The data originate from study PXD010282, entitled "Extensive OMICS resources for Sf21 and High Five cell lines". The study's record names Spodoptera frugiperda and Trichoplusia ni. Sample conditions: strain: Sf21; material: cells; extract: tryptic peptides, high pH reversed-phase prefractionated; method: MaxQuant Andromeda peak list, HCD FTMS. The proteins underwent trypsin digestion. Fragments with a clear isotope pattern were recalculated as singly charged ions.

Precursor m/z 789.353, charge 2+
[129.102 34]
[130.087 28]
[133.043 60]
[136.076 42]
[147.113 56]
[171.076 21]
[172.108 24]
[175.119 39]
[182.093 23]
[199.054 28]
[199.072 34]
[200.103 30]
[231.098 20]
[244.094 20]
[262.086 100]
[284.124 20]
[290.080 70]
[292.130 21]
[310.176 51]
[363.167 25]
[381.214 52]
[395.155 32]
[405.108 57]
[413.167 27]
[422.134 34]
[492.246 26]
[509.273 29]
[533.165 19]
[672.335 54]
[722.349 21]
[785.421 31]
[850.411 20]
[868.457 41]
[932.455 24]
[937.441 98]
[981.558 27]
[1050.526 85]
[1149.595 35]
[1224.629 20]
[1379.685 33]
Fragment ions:
  147.113 y(1) +K
  310.176 y(2) +Y
  381.214 y(3) +A
  509.273 y(4) +Q
  672.335 y(5) +Y
  785.421 y(6) +I
  932.455 y(7) +M[+15.9949]
  290.080 b(2) +C[+57.0215]E
  405.108 b(3) +D
  533.165 b(4) +Q
  129.102 y(1)-H2O
  130.087 y(1)-NH3
  492.246 y(4)-NH3
  868.457 y(7)-CH4SO
  1224.629 y(10)-CH4SO
  133.043 a(1)
  262.086 a(2)
  172.108 internal QA-CO
  200.103 internal QA
  244.094 internal DQ
  292.130 internal YQ
  363.167 internal YQA
  136.076 immonium Y
Interpretation: C[+57.0215]EDQLM[+15.9949]IYQAYK
Conf.: 99%
Modified residues: carbamidomethylation on C1 and oxidation on M6 | Formula: C68H104N16O23S2 | Share of listed intensity explained: 60%